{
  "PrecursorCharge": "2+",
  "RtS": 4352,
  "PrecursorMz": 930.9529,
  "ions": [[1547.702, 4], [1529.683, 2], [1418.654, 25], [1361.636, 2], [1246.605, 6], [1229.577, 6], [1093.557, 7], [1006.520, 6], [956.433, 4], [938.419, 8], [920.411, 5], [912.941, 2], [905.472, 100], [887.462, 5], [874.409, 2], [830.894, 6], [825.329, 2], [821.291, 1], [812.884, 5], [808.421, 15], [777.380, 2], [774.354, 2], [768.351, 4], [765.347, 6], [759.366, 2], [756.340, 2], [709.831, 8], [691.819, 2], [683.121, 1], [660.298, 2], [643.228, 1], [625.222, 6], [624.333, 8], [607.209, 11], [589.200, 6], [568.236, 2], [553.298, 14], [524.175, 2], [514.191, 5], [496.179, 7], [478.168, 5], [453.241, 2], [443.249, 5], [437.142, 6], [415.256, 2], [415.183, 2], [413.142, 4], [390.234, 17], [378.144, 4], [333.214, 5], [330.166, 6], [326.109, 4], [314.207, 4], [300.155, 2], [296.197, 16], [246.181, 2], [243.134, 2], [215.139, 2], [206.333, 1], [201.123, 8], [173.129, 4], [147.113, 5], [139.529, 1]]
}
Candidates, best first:
1) LSLEGDH(+15.99)STPPSAYGSVK	fairly confident
Formula: C80H125N21O30
Calculated monoisotopic mass: 1859.8901 Da
Precursor error: +0.6 ppm
Explained intensity: 80%
Bonds covered: 16 of 17
Observed mass: 1859.891 Da
Order taken from the database: P11-S12
Peaks accounted for: [(147.113, "y1"), (246.181, "y2"), (333.214, "y3"), (390.234, "y4"), (553.298, "y5"), (624.333, "y6"), (808.421, "y8"), (905.472, "y9"), (453.241, "y9²⁺"), (1006.520, "y10"), (1093.557, "y11"), (1246.605, "y12"), (1361.636, "y13"), (1418.654, "y14"), (709.831, "y14²⁺"), (1547.702, "y15"), (774.354, "y15²⁺"), (830.894, "y16²⁺"), (874.409, "y17²⁺"), (201.123, "b2"), (314.207, "b3"), (443.249, "b4"), (768.351, "b7"), (956.433, "b9"), (887.462, "y9-H2O"), (1229.577, "y12-NH3"), (1529.683, "y15-H2O"), (765.347, "y15-H2O²⁺"), (296.197, "b3-H2O"), (938.419, "b9-H2O"), (173.129, "a2"), (415.256, "a4"), (215.139, "int LE-CO"), (243.134, "int LE"), (300.155, "int LEG"), (326.109, "int GDH(+15.99)"), (330.166, "int SLE"), (413.142, "int GDH(+15.99)S"), (415.183, "int LEGD")]

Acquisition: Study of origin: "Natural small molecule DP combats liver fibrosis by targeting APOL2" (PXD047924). Source organism: Homo sapiens. The protease used was trypsin. Spectra were acquired by HCD fragmentation; the instrument was Q Exactive.